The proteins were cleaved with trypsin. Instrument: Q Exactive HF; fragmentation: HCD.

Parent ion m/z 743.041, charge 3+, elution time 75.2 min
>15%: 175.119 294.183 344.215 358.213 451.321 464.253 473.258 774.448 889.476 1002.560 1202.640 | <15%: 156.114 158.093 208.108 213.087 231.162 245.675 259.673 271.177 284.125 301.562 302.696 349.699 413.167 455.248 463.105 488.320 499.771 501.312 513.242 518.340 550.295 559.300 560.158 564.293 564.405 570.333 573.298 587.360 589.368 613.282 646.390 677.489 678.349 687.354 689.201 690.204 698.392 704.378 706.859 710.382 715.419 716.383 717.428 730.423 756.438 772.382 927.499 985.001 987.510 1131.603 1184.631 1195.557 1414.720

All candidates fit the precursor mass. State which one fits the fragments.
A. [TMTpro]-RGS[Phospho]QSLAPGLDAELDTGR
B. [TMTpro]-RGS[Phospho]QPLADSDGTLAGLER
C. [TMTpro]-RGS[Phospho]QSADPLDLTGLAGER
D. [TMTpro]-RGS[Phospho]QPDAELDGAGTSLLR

[TMTpro]-RGS[Phospho]QPDAELDGAGTSLLR, labeled D.

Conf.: high, 99%
Assignments:
y1	175.119
y4	488.320
y5	589.368
y6	646.390
y7	717.428
y8	774.448
y9	889.476
y10	1002.560
y11	1131.603
y12	1202.640
y14	1414.720
b1²⁺	231.162
b2	518.340
b2²⁺	259.673
b6²⁺	513.242
b8²⁺	613.282
y1-NH3	158.093
y2-NH3	271.177
y8-H2O	756.438
y12-H2O	1184.631
b2-NH3	501.312
b3-H3PO4	587.360
b3-H3PO4²⁺	294.183
b4-H3PO4	715.419
b4-H3PO4²⁺	358.213
b6-H3PO4	927.499
b6-H3PO4²⁺	464.253
b7-H3PO4²⁺	499.771
b8-H3PO4²⁺	564.293
b10-H3PO4²⁺	678.349
b11-H3PO4²⁺	706.859
p-H3PO4³⁺	710.382
int. PD	213.087
int. PDA	284.125
int. PDAE	413.167